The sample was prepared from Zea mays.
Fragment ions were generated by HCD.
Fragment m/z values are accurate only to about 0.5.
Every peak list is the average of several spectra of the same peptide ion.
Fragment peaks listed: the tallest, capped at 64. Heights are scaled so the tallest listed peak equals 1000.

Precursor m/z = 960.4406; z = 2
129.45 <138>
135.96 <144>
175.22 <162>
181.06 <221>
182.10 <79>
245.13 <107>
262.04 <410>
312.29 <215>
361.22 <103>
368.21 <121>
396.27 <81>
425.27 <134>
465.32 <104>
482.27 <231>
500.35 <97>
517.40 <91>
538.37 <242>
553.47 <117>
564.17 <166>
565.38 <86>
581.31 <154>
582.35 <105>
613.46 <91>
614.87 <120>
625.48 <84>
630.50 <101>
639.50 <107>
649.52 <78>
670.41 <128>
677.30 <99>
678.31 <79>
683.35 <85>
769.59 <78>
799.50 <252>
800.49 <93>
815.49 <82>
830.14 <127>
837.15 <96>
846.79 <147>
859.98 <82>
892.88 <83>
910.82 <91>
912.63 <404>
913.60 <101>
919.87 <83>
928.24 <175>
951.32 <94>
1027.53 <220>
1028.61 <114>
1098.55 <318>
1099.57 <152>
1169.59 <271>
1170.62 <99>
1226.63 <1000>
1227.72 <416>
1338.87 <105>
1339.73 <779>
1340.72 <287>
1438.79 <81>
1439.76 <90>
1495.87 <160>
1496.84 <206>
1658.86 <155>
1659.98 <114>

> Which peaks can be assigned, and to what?
y1: 175.22
b2-NH3: 245.13
b2: 262.04
y2: 312.29
b3: 425.27
b4-NH3: 465.32
b4: 482.27
y4: 538.37
b5: 581.31
y5: 639.50
y12^2: 670.41
b6-NH3: 677.30
y6: 799.50
y6 iso1: 800.49
y15^2: 830.14
y7: 912.63
y7 iso1: 913.60
p-H2O^2: 951.32
y8: 1027.53
y8 iso1: 1028.61
y9: 1098.55
y9 iso1: 1099.57
y10: 1169.59
y10 iso1: 1170.62
y11: 1226.63
y11 iso1: 1227.72
y12: 1339.73
y12 iso1: 1340.72
y13: 1438.79
y13 iso1: 1439.76
y14: 1495.87
y15: 1658.86
y15 iso1: 1659.98

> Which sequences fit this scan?
1. NM[+15.9949]YGVLGAADIC[+57.0215]TPEHR - 99%